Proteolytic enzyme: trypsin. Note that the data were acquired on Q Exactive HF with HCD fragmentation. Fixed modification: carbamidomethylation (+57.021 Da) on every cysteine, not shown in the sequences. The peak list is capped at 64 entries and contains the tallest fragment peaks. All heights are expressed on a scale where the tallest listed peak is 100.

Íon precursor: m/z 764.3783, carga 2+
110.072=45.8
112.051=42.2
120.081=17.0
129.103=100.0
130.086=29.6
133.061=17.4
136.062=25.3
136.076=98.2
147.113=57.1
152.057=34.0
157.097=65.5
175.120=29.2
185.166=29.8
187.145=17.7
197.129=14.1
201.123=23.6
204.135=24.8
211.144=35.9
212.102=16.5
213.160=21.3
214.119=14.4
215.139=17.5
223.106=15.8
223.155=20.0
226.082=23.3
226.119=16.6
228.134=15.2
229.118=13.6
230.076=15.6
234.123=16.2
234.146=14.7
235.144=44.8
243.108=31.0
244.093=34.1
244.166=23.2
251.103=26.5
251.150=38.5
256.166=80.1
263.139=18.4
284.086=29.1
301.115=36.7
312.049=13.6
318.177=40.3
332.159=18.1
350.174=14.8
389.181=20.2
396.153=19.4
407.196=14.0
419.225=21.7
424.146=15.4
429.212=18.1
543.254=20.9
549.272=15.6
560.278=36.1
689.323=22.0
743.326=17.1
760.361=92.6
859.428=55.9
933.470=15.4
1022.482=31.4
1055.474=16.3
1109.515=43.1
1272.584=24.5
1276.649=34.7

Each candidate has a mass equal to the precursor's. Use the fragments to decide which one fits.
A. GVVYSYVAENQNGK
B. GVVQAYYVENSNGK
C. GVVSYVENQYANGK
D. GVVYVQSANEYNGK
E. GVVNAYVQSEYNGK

Answer A: GVVYSYVAENQNGK. Compare the matched b and y ions: 13 for A, 6 for B, 7 for C, 8 for D and 6 for E.

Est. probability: 99%
Fragment assignments: 129.103 = a2; 136.076 = immonium Y; 760.361 = y7; 256.166 = b3; 157.097 = b2; 147.113 = y1; 859.428 = y8; 235.144 = int. VY-CO; 1109.515 = y10; 318.177 = y3; 560.278 = y5; 244.093 = int. EN; 1022.482 = y9; 243.108 = int. NQ; 130.086 = y1-NH3; 251.103 = int. YS; 204.135 = y2; 1272.584 = y11; 226.082 = int. EN-H2O; 689.323 = y6; 419.225 = b4; 543.254 = y5-NH3; 263.139 = int. VY; 429.212 = y4-NH3; 332.159 = int. VYS-H2O; 743.326 = y7-NH3; 223.106 = int. YS-CO; 350.174 = int. VYS